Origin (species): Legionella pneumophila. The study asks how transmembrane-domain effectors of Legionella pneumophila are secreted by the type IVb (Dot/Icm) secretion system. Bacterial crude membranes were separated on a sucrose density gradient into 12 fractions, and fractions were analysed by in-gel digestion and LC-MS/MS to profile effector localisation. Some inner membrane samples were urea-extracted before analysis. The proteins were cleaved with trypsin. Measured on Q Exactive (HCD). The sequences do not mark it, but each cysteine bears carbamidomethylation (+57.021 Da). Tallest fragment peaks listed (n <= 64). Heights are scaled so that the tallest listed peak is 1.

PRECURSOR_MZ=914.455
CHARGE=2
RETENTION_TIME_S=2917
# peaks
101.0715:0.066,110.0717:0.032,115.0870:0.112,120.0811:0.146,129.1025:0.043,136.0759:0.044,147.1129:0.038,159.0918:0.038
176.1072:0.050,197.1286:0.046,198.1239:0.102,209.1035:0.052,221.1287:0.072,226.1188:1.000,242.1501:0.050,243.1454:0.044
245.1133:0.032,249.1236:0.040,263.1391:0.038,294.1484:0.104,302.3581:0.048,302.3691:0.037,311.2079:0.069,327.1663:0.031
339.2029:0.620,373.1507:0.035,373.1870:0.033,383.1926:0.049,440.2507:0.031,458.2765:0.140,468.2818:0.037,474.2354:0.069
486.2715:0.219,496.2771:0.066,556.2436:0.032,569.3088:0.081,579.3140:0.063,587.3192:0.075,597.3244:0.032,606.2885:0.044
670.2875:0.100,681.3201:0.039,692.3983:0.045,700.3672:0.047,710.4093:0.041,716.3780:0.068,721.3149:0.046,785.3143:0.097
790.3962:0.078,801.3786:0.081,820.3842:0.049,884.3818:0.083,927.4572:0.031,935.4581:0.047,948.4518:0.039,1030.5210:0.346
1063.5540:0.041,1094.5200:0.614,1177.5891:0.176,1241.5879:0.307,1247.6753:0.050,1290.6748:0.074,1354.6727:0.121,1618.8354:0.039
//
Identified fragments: 147.1129 = y1+, 294.1484 = y2+, 556.2436 = y4+, 670.2875 = y5+, 785.3143 = y6+, 884.3818 = y7+, 1094.5200 = y9+, 1241.5879 = y10+, 1354.6727 = y11+, 790.3962 = y13++, 249.1236 = b2+, 474.2354 = b4+, 587.3192 = b5+, 129.1025 = y1-H2O+, 606.2885 = y5-CH4SO+, 721.3149 = y6-CH4SO+, 820.3842 = y7-CH4SO+, 1030.5210 = y9-CH4SO+, 1177.5891 = y10-CH4SO+, 1290.6748 = y11-CH4SO+, 569.3088 = b5-H2O+, 716.3780 = b6-H2O+, 221.1287 = a2+, 327.1663 = internal-TPQ, 339.2029 = internal-PQI, 440.2507 = internal-TPQI, 486.2715 = internal-PQIF, 101.0715 = imm. Q, 120.0811 = imm. F
Peptide call: FTPQIFPIVDNFDM(+15.99)K - almost certain
Modified residues: oxidation on M14 | Theoretical neutral mass: 1826.8913 Da | Specificity: one end was not made by the enzyme | Order taken from the database: F1-T2, P3-Q4, P7-I8, F12-D13